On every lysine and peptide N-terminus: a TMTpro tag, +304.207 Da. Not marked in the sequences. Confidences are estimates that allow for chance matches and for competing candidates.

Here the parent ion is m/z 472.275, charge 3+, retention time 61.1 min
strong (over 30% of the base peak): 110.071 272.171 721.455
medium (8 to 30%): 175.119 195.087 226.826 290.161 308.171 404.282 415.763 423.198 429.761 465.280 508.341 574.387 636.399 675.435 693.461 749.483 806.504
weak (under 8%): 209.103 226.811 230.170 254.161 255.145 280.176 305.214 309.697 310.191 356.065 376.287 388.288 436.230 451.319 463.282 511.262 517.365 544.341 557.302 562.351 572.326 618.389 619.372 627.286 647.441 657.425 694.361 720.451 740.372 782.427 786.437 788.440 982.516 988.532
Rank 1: VLGFHAVDPR (high)
Modifications: only the fixed ones | Molecular formula: C59[13C]7H104N16[15N]2O16 | Cleavages seen: 8 of 9 | Protein's organism: Bdellovibrio bacteriovorus
Peak identities: 110.071 -> imm H, 175.119 -> y1+, 209.103 -> int. HA, 254.161 -> y2-H2O+, 255.145 -> y2-NH3+, 272.171 -> y2+, 305.214 -> whole tag, 308.171 -> int. HAV, 376.287 -> a1+, 404.282 -> b1+, 423.198 -> int. HAVD, 429.761 -> b5++, 465.280 -> b6++, 517.365 -> b2+, 557.302 -> y5+, 572.326 -> b8++, 574.387 -> b3+, 693.461 -> a4+, 694.361 -> y6+, 721.455 -> b4+

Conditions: The sample was taken from Bdellovibrio bacteriovorus HD100. Sample details: strain: HD100 and K-12 MG1655; material: cell pellet; genotype: wild type; medium: Ca/HEPES buffer. The digest was prepared with trypsin. Run on Orbitrap Fusion Lumos.